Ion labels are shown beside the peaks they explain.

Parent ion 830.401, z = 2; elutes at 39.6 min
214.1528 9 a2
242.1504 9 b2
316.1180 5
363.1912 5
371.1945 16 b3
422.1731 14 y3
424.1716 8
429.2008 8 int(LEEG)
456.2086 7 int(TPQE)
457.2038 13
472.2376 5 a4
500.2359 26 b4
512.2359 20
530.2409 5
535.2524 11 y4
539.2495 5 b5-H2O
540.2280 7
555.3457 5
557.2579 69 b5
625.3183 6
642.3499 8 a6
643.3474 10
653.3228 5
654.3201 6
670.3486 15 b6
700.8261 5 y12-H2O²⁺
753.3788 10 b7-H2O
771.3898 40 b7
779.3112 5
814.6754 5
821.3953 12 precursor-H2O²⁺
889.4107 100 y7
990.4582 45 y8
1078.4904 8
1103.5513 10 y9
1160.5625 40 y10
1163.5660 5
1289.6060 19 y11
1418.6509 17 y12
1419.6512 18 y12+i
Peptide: (cam)-ALEEGLTPQEIC(cam)DK
Chance of being right: 70%
Precursor neutral mass: 1658.787 Da

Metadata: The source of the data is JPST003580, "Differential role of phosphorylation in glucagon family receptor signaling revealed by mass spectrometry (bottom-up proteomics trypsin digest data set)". The sample under study is from Homo sapiens. Proteolysis: trypsin.